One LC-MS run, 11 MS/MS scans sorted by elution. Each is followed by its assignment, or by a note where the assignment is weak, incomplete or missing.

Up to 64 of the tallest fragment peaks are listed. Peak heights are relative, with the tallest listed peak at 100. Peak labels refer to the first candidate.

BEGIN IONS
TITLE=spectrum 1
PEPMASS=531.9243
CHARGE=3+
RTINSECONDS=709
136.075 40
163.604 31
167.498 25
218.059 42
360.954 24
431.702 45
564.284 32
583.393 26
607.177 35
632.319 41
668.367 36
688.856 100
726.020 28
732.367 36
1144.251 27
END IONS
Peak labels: 564.284 -> y4 | 732.367 -> y6 +PA | 632.319 -> y10++ | 688.856 -> y11++ +I | 218.059 -> b2 +GC(cam) | 431.702 -> b7++ | 668.367 -> y6-CH4SO
Possible sequences:
* GC(cam)ISRKC(cam)PAIREM(ox) (high, 90%)
Monoisotopic mass: 1592.7585 Da
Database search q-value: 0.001
Measured neutral mass: 1592.751 Da
Order not fixed by the main ion series: G1-C2, S4-C7, P8-A9, I10-M13

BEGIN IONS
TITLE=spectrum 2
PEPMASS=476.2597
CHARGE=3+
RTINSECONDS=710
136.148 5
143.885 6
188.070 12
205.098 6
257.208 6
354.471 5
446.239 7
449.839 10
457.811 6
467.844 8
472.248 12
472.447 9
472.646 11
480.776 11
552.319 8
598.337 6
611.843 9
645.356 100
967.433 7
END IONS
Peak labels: 205.098 -> y1 +W | 645.356 -> y10++ | 480.776 -> b8++ | 611.843 -> b10++ +VY | 552.319 -> y8-H2O++
Possible sequences:
* HPARKVRDVYW (high, 90%)
Monoisotopic mass: 1425.7630 Da
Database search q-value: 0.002
Measured neutral mass: 1425.757 Da
Order not fixed by the main ion series: P2-D8, V9-Y10

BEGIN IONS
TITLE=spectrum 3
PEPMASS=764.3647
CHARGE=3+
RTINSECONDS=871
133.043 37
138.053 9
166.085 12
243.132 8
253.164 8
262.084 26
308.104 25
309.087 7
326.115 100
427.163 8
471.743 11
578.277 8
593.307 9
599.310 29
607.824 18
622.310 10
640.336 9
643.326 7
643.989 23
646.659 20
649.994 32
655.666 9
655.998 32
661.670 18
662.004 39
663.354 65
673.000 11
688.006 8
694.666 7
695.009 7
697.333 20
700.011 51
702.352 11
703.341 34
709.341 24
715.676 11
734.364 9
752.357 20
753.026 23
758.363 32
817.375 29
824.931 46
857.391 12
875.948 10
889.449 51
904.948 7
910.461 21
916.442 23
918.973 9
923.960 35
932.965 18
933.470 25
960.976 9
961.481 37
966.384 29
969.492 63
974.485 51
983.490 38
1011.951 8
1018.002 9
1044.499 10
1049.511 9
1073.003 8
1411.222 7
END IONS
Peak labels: 166.085 -> y1 +F | 326.115 -> y2 +C(cam) | 427.163 -> y3 +T | 966.384 -> y8 | 640.336 -> b6 | 857.391 -> b8 +C(cam)G | 599.310 -> b11++ +LAR | 663.354 -> b12++ +K | 824.931 -> b15++ +PPE | 889.449 -> b16++ +E | 932.965 -> b17++ +S | 983.490 -> b18++ +T | 308.104 -> y2-H2O | 709.341 -> y12-NH3++ | 817.375 -> y14-H2O++ | 253.164 -> b2-NH3 | 923.960 -> b17-H2O++ | 974.485 -> b18-H2O++ | 758.363 -> precursor-H2O+++ | 262.084 -> int TC(cam) | 133.043 -> imm. C(cam) | 933.470 -> b17++ iso1
Possible sequences:
* IRSGPEC(cam)GLARKPPEESTC(cam)F (high, 90%)
Monoisotopic mass: 2290.0834 Da
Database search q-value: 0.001
Measured neutral mass: 2290.072 Da
Order not fixed by the main ion series: I1-E6, C7-G8, L9-R11, P13-E15

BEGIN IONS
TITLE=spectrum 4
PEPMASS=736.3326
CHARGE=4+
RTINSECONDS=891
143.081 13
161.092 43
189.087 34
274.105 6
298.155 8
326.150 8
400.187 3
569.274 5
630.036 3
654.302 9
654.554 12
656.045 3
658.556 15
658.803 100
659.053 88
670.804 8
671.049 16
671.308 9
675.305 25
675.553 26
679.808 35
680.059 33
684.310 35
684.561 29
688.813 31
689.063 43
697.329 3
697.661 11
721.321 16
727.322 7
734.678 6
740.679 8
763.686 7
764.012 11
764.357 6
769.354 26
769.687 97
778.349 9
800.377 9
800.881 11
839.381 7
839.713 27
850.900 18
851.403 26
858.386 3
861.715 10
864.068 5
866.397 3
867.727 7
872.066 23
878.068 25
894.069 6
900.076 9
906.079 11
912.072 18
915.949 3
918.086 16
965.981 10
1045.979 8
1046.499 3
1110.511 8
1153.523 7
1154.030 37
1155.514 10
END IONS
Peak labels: 569.274 -> y4 | 684.310 -> y5 +D | 800.377 -> y13++ | 850.900 -> y14++ +T | 697.329 -> y17+++ +C(cam)TK | 1153.523 -> y19++ +SE | 769.354 -> y19+++ | 1110.511 -> y8-NH3 | 697.661 -> y17+++ iso1 | 769.687 -> y19+++ iso1 | 800.881 -> y13++ iso1 | 851.403 -> y14++ iso1 | 1154.030 -> y19++ iso1
Possible sequences:
* YTSPWSEC(cam)TKTC(cam)GVGVRMRDVKC(cam)Y via the M+2 peak (high, 85%)
Monoisotopic mass: 2939.3187 Da
Measured neutral mass: 2941.301 Da (M+2 peak)
Order not fixed by the main ion series: Y1-W5, S6-E7, C8-K10, C12-R19, V21-Y24

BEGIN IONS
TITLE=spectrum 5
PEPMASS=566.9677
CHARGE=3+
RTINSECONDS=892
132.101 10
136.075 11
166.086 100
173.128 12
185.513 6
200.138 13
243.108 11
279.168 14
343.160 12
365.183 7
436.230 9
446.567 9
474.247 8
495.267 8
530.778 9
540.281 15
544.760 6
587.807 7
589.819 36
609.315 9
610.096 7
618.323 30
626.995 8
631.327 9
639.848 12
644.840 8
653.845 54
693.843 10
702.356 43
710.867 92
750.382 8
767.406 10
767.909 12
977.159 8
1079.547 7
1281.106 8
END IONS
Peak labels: 166.086 -> y1 +F | 279.168 -> y2 +I | 750.382 -> y14++ | 200.138 -> b2 +KA | 495.267 -> b5 +SAH | 609.315 -> b6 +N | 1079.547 -> b10 | 540.281 -> b10++ | 589.819 -> b11++ +V | 618.323 -> b12++ +G | 653.845 -> b13++ +A | 710.867 -> b14++ +N | 767.406 -> b15++ +I | 474.247 -> b9-NH3++ | 644.840 -> b13-H2O++ | 702.356 -> b14-NH3++ | 243.108 -> int GAN | 343.160 -> int NLD | 767.909 -> b15++ iso1
Possible sequences:
* KASAHNKNLDVGANIF (very high, 99%)
Monoisotopic mass: 1697.8849 Da
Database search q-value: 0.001
Measured neutral mass: 1697.881 Da
Order not fixed by the main ion series: K1-A2, S3-H5, K7-D10

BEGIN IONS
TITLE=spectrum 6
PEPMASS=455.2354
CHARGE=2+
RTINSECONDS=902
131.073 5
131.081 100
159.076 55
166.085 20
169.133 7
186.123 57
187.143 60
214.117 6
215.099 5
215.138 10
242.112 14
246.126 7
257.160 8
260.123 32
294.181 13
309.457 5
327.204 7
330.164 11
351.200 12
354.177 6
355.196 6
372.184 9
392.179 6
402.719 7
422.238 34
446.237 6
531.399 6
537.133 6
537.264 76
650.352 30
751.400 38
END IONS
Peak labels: 166.085 -> y1 +F | 294.181 -> y2 +K | 351.200 -> y3 +G | 422.238 -> y4 +A | 537.264 -> y5 +D | 650.352 -> y6 +L | 751.400 -> y7 +T | 159.076 -> b2 +SA | 260.123 -> b3 +T | 402.719 -> y8-H2O++ | 242.112 -> b3-H2O | 355.196 -> b4-H2O | 131.081 -> a2 | 446.237 -> precursor-H2O++ | 186.123 -> int GK | 187.143 -> int TL-CO | 215.138 -> int TL | 257.160 -> int AGK | 330.164 -> int TLD | 372.184 -> int DAGK
Possible sequences:
* SATLDAGKF (very high, 99%)
Monoisotopic mass: 908.4603 Da
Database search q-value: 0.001
Measured neutral mass: 908.456 Da
Order not fixed by the main ion series: S1-A2

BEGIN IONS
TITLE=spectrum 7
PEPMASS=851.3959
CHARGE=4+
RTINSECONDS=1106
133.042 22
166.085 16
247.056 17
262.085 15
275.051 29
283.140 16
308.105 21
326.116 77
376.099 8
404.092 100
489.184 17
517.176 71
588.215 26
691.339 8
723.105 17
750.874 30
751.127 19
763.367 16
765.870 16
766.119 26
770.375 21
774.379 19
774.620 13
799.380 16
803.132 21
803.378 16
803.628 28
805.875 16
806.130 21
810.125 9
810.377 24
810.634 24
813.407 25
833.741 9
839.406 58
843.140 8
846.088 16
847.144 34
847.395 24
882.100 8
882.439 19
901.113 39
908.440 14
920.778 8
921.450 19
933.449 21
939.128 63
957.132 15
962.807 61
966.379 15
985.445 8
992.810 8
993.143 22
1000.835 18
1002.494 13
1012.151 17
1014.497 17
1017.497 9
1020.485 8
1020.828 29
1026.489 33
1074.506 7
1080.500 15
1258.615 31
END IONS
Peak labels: 166.085 -> y1 +F | 326.116 -> y2 +C(cam) | 966.379 -> y8 | 1258.615 -> y22++ | 839.406 -> y22+++ | 882.100 -> y23+++ +K | 901.113 -> y24+++ +G | 939.128 -> y25+++ +N | 962.807 -> y26+++ +A | 275.051 -> b2 +C(pyrocam)M | 404.092 -> b3 +E | 517.176 -> b4 +L | 588.215 -> b5 +A | 691.339 -> b12++ | 763.367 -> b14++ +SG | 770.375 -> b21+++ | 920.778 -> b25+++ | 992.810 -> b27+++ +ES | 1026.489 -> b28+++ +T | 308.105 -> y2-H2O | 1080.500 -> y19-H2O++ | 803.378 -> b15-NH3++ | 247.056 -> a2 | 376.099 -> a3 | 489.184 -> a4 | 847.144 -> precursor-NH3++++ | 262.085 -> int TC(cam) | 133.042 -> imm. C(cam) | 847.395 -> precursor-NH3++++ iso1 | 882.439 -> y23+++ iso1 | 993.143 -> b27+++ iso1
Possible sequences:
* C(pyrocam)MELANGKPQIRSGPEC(cam)GLARKPPEESTC(cam)F (moderate, 75%)
Measured neutral mass: 3401.554 Da

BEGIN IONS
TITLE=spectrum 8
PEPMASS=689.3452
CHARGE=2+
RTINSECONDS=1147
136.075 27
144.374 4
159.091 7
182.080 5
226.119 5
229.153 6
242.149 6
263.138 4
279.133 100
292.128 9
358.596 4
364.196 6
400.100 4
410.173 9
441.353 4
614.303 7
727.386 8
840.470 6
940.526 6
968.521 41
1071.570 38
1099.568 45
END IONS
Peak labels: 182.080 -> y1 +Y | 279.133 -> y2 +P | 410.173 -> y3 +M | 614.303 -> b5 | 727.386 -> b6 +L | 364.196 -> b6++ | 840.470 -> b7 +L | 968.521 -> b8 +Q | 1099.568 -> b9 +M | 940.526 -> a8 | 1071.570 -> a9 | 242.149 -> int LQ | 136.075 -> imm. Y
Possible sequences:
* RNTQNLLQMPY (high, 90%)
Monoisotopic mass: 1376.6871 Da
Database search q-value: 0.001
Measured neutral mass: 1376.676 Da
Order not fixed by the main ion series: R1-N5

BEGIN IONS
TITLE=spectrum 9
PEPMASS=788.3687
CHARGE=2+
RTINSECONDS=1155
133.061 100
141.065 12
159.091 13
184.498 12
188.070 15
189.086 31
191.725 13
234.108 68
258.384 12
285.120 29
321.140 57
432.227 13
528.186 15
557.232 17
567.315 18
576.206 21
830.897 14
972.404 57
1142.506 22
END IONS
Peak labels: 133.061 -> y1 +N | 234.108 -> y2 +T | 321.140 -> y3 +S | 576.206 -> b5 | 972.404 -> b9 | 1142.506 -> b11 +VA | 141.065 -> b2-H2O | 189.086 -> int ST | 567.315 -> int PEGIVA
Possible sequences:
* ASEQC(cam)PEGIVAISTN (high, 90%)
Monoisotopic mass: 1574.7246 Da
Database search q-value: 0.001
Measured neutral mass: 1574.723 Da
Order not fixed by the main ion series: A1-C5, P6-I9, V10-A11

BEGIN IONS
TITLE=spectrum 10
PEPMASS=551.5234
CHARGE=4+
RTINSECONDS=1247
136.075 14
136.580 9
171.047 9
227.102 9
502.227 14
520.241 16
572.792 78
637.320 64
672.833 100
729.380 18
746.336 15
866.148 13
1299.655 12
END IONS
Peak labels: 572.792 -> y9++ | 637.320 -> y10++ +E | 672.833 -> y11++ +A | 729.380 -> y12++ +I | 520.241 -> b4 | 746.336 -> b6 +PE | 502.227 -> b4-H2O | 227.102 -> int PE | 136.075 -> imm. Y
Possible sequences:
* QIDYPEIAEGIMPRHRFM (high, 90%)
Monoisotopic mass: 2202.0714 Da
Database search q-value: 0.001
Measured neutral mass: 2202.064 Da
Order not fixed by the main ion series: Q1-Y4, P5-E6, G10-M18

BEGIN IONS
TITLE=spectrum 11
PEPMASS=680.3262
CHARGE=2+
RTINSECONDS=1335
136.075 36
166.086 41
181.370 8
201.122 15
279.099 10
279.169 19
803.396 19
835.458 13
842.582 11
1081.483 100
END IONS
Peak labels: 166.086 -> y1 +F | 279.169 -> y2 +I | 803.396 -> b7 | 1081.483 -> b9 +YD | 279.099 -> int YD | 136.075 -> imm. Y
Possible sequences:
* KITAEEMYDIF (high, 90%)
Monoisotopic mass: 1358.6428 Da
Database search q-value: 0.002
Measured neutral mass: 1358.638 Da
Order not fixed by the main ion series: K1-M7, Y8-D9

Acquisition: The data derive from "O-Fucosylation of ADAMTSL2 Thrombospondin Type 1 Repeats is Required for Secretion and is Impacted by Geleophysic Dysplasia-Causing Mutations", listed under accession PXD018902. organism=Mus musculus. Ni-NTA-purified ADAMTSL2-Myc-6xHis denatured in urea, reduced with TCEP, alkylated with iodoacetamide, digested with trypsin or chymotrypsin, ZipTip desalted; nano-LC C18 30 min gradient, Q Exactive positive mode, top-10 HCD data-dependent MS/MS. Recorded for this sample: strain: HEK293T (expression host); material: purified recombinant ADAMTSL2-Myc-6xHis protein. Protease: chymotrypsin. Mass spectrometer Q Exactive, fragmentation HCD.